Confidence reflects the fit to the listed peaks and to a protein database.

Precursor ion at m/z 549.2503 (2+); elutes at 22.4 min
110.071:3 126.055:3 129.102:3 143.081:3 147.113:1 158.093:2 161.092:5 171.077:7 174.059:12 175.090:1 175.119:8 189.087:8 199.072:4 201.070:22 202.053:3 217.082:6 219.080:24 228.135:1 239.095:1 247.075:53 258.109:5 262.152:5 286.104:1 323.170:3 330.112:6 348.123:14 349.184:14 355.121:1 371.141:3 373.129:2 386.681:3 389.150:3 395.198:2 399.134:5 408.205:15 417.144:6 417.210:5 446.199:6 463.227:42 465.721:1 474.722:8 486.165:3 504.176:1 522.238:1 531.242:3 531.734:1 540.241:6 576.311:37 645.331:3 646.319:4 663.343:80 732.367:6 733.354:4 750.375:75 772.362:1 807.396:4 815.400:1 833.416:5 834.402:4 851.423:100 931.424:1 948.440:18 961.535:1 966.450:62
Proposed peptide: MDTSSLNSSR - 0.99
Mods: none
Calculated monoisotopic mass: 1096.4819 Da
Mass error: +3.8 ppm
Matched intensity: 85%
Backbone bonds with an ion: 9 of 9
Order taken from the database: none
Fragment annotation: 175.12 = y1, 262.15 = y2, 349.18 = y3, 463.23 = y4, 576.31 = y5, 663.34 = y6, 750.38 = y7, 851.42 = y8, 966.45 = y9, 247.08 = b2, 348.12 = b3, 158.09 = y1-NH3, 446.20 = y4-NH3, 645.33 = y6-H2O, 646.32 = y6-NH3, 323.17 = y6-H2O 2+, 732.37 = y7-H2O, 733.35 = y7-NH3, 833.42 = y8-H2O, 834.40 = y8-NH3, 417.21 = y8-H2O 2+, 948.44 = y9-H2O, 474.72 = y9-H2O 2+, 330.11 = b3-H2O, 417.14 = b4-H2O, 504.18 = b5-H2O, 219.08 = a2, 540.24 = prec-H2O 2+, 161.09 = int(TS-CO), 171.08 = int(TS-H2O), 189.09 = int(TS), 199.07 = int(DT-H2O), 217.08 = int(DT), 228.14 = int(LN)

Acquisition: Species: Homo sapiens. Fragmentation = HCD.